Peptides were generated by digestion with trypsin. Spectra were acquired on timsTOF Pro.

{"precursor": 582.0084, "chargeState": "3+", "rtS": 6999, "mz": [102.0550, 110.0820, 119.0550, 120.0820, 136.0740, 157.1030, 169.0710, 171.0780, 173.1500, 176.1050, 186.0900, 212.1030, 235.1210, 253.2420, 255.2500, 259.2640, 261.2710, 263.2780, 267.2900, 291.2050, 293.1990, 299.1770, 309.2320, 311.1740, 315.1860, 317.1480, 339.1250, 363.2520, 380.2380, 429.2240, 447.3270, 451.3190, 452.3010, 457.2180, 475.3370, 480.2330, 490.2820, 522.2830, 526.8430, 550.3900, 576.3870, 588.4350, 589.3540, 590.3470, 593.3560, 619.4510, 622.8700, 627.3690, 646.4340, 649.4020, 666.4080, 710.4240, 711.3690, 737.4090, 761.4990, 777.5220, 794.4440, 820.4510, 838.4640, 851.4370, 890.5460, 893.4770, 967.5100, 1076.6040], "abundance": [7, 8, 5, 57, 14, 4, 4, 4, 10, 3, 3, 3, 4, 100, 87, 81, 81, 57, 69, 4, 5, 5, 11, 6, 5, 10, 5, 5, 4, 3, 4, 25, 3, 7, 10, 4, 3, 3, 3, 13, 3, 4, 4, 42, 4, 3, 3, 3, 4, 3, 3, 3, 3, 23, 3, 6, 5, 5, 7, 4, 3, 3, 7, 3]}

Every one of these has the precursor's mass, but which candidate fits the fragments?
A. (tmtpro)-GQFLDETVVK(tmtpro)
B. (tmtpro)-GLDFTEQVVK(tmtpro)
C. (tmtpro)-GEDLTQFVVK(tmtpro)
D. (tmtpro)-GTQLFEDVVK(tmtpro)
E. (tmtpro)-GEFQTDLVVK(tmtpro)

Selected: B, (tmtpro)-GLDFTEQVVK(tmtpro). A count of matched b and y ions gives 2 for A, 7 for B, 4 for C, 2 for D and 3 for E.

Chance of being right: 98%
Peak annotations: 451.3190 is y1, 550.3900 is y2, 777.5220 is y4, 590.3470 is b3, 737.4090 is b4, 838.4640 is b5, 967.5100 is b6, 820.4510 is b5-H2O, 447.3270 is a2, 102.0550 is Imm-E, 120.0820 is Imm-F